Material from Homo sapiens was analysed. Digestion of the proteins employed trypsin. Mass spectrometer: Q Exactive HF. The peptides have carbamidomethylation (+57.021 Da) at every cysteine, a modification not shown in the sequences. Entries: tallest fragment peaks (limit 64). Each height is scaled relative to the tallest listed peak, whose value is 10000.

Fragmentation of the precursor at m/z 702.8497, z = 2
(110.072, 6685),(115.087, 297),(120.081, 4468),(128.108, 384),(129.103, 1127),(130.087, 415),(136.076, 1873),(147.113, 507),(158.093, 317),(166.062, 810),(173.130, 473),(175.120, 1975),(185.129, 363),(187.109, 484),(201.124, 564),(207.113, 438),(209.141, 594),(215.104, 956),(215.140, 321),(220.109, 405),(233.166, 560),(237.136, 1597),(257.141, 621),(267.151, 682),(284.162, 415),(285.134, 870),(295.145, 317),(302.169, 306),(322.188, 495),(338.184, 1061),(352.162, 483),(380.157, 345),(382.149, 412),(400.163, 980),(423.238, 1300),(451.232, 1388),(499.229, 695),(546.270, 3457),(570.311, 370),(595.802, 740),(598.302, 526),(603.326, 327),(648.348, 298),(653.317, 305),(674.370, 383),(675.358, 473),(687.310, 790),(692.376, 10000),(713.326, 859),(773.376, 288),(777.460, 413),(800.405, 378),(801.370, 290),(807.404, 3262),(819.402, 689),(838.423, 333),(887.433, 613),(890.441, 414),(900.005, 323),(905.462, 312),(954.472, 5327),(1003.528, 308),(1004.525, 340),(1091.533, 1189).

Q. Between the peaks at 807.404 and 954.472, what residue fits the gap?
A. Observed 147.068, residue mass 147.068, matched to phenylalanine (F).

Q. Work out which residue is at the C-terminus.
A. It is arginine (R).

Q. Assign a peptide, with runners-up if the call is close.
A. VDVHFDPTTAFR
Posterior probability: 99%

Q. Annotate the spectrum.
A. y1 +R (175.120), y2 +F (322.188), y6 (692.376), y7 +D (807.404), y8 +F (954.472), y9 +H (1091.533), y9^2 (546.270), y10^2 +V (595.802), y11^2 +D (653.317), b2 +VD (215.104), b4 +VH (451.232), b5 +F (598.302), b6 +D (713.326), y1-NH3 (158.093), y6-H2O (674.370), a2 (187.109), a4 (423.238), int. VH-CO (209.141), int. VH (237.136), int. HF-CO (257.141), int. HF (285.134), int. DVH (352.162), int. HFD (400.163), int. DVHF (499.229), imm. H (110.072), imm. F (120.081)